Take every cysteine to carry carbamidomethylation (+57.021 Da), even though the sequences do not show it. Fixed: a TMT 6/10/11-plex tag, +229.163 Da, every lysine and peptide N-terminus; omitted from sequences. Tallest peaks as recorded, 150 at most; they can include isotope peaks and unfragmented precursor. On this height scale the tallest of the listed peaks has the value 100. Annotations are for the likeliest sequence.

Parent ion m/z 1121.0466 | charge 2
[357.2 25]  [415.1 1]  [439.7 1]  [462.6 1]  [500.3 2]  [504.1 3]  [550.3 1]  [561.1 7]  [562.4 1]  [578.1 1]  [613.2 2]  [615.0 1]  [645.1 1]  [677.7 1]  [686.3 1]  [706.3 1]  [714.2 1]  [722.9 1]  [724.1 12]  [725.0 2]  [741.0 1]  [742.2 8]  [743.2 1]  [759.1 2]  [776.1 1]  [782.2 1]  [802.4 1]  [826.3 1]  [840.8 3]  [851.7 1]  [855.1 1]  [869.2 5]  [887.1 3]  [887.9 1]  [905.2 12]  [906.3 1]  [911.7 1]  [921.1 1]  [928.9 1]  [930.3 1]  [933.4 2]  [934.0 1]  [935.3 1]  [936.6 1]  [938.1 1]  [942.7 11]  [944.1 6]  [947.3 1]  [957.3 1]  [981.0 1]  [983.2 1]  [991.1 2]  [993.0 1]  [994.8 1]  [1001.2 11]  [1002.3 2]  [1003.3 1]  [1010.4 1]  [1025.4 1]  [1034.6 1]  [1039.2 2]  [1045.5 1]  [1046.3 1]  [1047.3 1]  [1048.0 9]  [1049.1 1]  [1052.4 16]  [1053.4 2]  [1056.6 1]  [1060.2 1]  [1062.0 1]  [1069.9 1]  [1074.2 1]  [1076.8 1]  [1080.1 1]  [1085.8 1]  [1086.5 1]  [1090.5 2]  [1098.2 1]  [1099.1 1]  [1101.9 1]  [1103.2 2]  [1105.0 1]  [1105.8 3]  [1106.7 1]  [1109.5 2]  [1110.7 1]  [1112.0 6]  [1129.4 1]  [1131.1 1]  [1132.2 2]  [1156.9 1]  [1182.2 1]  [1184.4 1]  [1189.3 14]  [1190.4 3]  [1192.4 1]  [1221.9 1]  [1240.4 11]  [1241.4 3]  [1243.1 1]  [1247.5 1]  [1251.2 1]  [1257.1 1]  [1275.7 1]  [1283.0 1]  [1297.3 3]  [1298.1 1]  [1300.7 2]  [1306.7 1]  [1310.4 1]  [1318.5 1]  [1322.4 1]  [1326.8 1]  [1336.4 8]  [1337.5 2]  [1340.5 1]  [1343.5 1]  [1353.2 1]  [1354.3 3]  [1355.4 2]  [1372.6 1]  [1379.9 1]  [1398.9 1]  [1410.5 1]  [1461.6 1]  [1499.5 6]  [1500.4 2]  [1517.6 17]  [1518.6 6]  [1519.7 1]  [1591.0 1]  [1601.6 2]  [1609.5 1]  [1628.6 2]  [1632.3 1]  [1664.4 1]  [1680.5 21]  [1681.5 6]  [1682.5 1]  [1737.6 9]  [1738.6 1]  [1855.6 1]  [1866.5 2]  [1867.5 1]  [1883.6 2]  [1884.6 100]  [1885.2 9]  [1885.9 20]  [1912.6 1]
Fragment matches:
* 357.2 = y3 +PLQ
* 504.1 = y4 +F
* 561.1 = y5 +G
* 724.1 = y6 +Y
* 887.1 = y7 +Y
* 944.1 = y8 +G
* 1001.2 = y9 +G
* 1189.3 = y11 +GM
* 613.2 = b4
* 742.2 = b5 +E
* 905.2 = b6 +Y
* 1052.4 = b7 +F
* 1109.5 = b8 +G
* 1240.4 = b9 +M
* 1517.6 = b12 +GGY
* 1680.5 = b13 +Y
* 1737.6 = b14 +G
* 1884.6 = b15 +F
* 869.2 = y7-18
* 1112.0 = p-18^2+
* 725.0 = y6 isotope
* 743.2 = b5 isotope
* 906.3 = b6 isotope
* 1002.3 = y9 isotope
* 1053.4 = b7 isotope
* 1190.4 = y11 isotope
* 1241.4 = b9 isotope
* 1518.6 = b12 isotope
* 1681.5 = b13 isotope
* 1738.6 = b14 isotope
Match: VGNIEYFGMGGYYGFPLQ
Assignment confidence: near certain, 99%
Could also be: nothing close
Monoisotopic mass: 2240.0815 Da
Precursor error: -1.3 ppm
Intensity explained: 63%
Backbone bonds with an ion: 12 of 17
Taxon: Mus musculus
Termini: one end was not made by the enzyme

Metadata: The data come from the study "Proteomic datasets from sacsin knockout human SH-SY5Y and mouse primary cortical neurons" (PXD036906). The sample was obtained from Mus musculus. Cleavage enzyme: trypsin. The spectra were recorded with CID fragmentation. Fragments were measured at unit resolution, so match them within 0.5 m/z.